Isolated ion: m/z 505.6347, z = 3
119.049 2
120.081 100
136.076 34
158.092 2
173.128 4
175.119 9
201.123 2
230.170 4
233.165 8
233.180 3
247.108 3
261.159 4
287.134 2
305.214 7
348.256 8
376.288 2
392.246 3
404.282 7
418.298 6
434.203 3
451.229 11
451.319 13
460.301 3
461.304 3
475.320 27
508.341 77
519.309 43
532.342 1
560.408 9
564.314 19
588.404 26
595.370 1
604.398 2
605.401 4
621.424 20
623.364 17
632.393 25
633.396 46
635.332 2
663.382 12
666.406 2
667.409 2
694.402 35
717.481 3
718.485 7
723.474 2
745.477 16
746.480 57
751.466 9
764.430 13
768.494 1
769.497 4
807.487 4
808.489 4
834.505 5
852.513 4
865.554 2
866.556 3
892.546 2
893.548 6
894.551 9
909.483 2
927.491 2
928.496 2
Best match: [+304.2071]-LGIYTVLFER
Confidence: very high, 99%
Modifications: a TMTpro tag on the N-terminus | Chemical formula: C66[13C]7H116N14[15N]2O18 | Theoretical neutral mass: 1513.8829 Da | Mass error: -0.4 ppm | Backbone bonds with an ion: 8 of 9 | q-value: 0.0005 | From protein: Mitochondrial 2-oxoglutarate/malate carrier protein (Slc25a11, P97700) | Protein's organism: Rattus norvegicus | Precursor neutral mass: 1513.882 Da
Labelled peaks: 120.081: imm(F) | 136.076: imm(Y) | 158.092: y(1)-NH3 | 175.119: y(1) | 287.134: y(2)-NH3 | 305.214: whole tag | 418.298: b(1) | 434.203: y(3)-NH3 | 451.229: y(3) | 475.320: b(2) | 560.408: a(3) | 564.314: y(4) | 588.404: b(3) | 663.382: y(5) | 723.474: a(4) | 751.466: b(4) | 764.430: y(6) | 834.505: b(5)-H2O | 852.513: b(5) | 909.483: y(7)-H2O | 927.491: y(7)
Probably co-isolated: [+304.2071]-VDLLFLGK[+304.2071], charge 3, m/z 504.99; its peaks: 451.319: y(1) | 508.341: y(2) | 519.309: b(2) | 621.424: y(3) | 632.393: b(3) | 745.477: b(4) | 768.494: y(4) | 892.546: b(5)

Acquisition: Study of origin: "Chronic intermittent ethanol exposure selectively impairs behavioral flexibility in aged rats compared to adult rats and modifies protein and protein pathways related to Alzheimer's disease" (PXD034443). Biological source: Rattus norvegicus. Conditions of this sample: material: hippocampus; time: aged (70 weeks old at start); tmt mix: ethanol gavage and water gavage rats; fraction: 21. The protease here was trypsin. The spectra were recorded on Q Exactive HF.